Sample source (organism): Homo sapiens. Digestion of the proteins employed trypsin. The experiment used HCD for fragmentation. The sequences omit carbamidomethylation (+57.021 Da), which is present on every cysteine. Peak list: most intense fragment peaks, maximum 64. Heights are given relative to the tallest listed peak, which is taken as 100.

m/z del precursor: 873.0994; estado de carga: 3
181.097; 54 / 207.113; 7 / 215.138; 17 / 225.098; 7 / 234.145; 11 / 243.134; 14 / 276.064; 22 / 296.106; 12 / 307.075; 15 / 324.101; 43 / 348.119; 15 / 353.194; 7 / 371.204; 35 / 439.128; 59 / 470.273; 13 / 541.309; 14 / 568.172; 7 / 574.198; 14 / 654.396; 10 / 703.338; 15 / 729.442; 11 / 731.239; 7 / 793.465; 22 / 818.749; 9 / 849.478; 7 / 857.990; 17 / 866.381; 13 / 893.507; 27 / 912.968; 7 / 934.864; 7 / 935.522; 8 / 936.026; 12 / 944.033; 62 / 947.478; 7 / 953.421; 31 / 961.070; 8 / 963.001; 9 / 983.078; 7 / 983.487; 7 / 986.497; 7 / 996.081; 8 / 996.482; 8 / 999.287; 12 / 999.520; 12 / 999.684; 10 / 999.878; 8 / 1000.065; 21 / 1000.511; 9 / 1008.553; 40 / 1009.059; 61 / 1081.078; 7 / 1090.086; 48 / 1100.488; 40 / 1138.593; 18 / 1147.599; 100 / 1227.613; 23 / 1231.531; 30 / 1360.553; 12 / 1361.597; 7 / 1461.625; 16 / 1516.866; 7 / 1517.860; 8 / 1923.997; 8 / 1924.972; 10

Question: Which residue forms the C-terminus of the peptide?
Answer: K = lysine.

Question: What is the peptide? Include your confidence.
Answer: YCDYETAEQGLLNRHLLAVHSK (prob. 0.99)

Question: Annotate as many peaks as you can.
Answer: 234.145 y(2), 371.204 y(3), 470.273 y(4), 541.309 y(5), 654.396 y(6), 729.442 y(13)++, 793.465 y(14)++, 857.990 y(15)++, 893.507 y(16)++, 944.033 y(17)++, 1008.553 y(18)++, 1090.086 y(19)++, 1147.599 y(20)++, 1227.613 y(21)++, 818.749 y(21)+++, 324.101 b(2), 439.128 b(3), 731.239 b(5), 353.194 y(3)-H2O, 849.478 y(15)-NH3++, 935.522 y(17)-NH3++, 1081.078 y(19)-H2O++, 1138.593 y(20)-H2O++, 296.106 a(2), 225.098 internal HS, 276.064 internal CD, 568.172 internal CDYE, 936.026 y(17)-NH3++ M+1, 1009.059 y(18)++ M+1